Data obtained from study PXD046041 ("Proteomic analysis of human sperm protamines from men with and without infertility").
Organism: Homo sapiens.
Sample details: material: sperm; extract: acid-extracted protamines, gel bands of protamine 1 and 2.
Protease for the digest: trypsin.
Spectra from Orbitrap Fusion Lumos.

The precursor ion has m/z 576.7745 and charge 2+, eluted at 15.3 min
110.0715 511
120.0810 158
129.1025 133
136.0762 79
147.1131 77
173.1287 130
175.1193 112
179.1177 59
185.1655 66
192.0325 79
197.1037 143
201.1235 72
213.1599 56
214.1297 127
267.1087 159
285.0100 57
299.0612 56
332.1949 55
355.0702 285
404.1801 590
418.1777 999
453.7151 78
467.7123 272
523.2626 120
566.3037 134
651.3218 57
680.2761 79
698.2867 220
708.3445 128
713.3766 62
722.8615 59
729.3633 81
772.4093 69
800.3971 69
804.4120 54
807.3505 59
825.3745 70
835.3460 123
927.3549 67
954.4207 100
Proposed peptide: HETWSGHVIS
Match probability: 0.50
Fragment matches: 418.18 -> b7++ | 110.07 -> imm H | 467.71 -> b8++ | 698.29 -> b6+ | 267.11 -> b2+ | 835.35 -> b7+ | 680.28 -> b6-H2O+ | 201.12 -> y2-H2O+ | 185.17 -> VI-CO internal | 807.35 -> a7+ | 213.16 -> VI internal